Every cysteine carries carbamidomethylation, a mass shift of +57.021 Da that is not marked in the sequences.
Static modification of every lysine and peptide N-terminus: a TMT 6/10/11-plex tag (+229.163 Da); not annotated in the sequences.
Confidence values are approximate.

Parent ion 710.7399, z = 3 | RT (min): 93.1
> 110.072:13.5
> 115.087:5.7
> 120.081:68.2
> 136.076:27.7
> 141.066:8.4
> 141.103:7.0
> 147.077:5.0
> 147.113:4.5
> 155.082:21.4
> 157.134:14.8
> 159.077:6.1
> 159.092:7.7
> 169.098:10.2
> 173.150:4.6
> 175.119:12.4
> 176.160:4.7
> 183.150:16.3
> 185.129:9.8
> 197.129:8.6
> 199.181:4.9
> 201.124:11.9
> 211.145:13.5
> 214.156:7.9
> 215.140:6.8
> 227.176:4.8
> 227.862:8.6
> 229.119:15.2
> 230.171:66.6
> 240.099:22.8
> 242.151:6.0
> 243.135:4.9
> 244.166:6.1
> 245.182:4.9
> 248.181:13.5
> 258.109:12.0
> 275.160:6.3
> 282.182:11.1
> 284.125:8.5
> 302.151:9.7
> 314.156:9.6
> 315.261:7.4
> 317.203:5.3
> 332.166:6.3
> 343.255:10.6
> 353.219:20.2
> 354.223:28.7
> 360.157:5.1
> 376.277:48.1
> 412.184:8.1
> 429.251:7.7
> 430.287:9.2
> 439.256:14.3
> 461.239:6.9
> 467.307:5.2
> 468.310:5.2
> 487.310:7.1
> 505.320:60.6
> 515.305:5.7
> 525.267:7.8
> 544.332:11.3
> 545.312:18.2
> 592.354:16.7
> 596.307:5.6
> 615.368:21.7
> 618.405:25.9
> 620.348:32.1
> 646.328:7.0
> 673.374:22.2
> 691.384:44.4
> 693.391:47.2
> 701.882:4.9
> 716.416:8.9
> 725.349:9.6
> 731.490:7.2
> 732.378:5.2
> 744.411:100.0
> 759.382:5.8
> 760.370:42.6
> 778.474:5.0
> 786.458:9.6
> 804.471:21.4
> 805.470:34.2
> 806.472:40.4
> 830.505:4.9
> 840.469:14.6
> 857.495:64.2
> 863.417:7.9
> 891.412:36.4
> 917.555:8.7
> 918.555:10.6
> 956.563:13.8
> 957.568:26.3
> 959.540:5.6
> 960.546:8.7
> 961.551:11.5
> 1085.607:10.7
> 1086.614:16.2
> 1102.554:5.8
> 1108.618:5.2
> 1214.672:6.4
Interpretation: LSGGAELVEQLLAN(+0.98)EK (prob. 99%)
PTMs: deamidation on N14; Matched intensity: 39%; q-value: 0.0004; From protein: histidine--tRNA ligase (HisRS, Q8IQX8); Location: 318-333; Species: Drosophila melanogaster; Precursor neutral mass: 2129.198 Da
What each peak is: b6 744.411, tag ion 230.171, b7 857.495, y2 505.320, y1 376.277, y4 691.384, y3 620.348, internal GAE-H2O 240.099, y4-H2O 673.374, b5 615.368, y5 804.471, b8 956.563, internal GAE 258.109, b4 544.332, b9 1085.607, b1 343.255, y5-H2O 786.458, b2 430.287, a6 716.416, y6 917.555, a1 315.261, b3 487.310

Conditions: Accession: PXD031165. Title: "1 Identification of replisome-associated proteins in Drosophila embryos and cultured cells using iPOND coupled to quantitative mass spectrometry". Organism of origin: Drosophila melanogaster. Recorded for this sample: extract: iPOND streptavidin pull-down of EdU-labelled nascent chromatin; multiplexed conditions: EdU pulse and thymidine chase replicates. Proteins were digested with trypsin. The fragments were produced by HCD.